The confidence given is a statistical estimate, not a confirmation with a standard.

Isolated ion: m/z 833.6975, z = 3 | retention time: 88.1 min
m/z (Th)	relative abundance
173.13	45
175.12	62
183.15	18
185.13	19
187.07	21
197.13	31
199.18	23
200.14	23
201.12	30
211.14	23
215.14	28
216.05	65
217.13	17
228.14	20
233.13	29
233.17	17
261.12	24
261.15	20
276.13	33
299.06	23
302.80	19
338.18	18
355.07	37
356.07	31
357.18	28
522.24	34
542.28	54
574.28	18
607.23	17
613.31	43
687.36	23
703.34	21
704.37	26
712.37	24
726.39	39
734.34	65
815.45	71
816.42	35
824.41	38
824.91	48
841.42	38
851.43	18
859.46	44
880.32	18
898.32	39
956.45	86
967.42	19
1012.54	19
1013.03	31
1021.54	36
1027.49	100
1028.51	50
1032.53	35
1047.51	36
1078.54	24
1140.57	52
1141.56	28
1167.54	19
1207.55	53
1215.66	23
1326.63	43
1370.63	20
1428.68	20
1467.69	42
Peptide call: QYEM[Oxidation]DSQFQGELADDLAGFYR (99%)
Mods: oxidation on M4 | Molecular formula: C109H155N27O39S | Intensity explained: 32% | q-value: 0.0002 | From protein: Aminopeptidase N (Anpep, P97449) | Protein's organism: Mus musculus | Measured neutral mass: 2498.071 Da | Order not fixed by the main ion series: Q1-Q7, F8-Q9, G10-E11, G18-F19
Fragment annotation: y1 = 175.12 | y2 = 338.18 | y4 = 542.28 | y5 = 613.31 | y6 = 726.39 | y7 = 841.42 | y8 = 956.45 | y9 = 1027.49 | y10 = 1140.57 | y12 = 1326.63 | b7 = 898.32 | y7-NH3 = 824.41 | b7-H2O = 880.32 | int AGF = 276.13 | int DLAG = 357.18

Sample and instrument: The specimen is from Mus musculus. Sample conditions: strain: C57BL/6; material: jejunum enterocytes. Protease for the digest: trypsin. These are HCD spectra.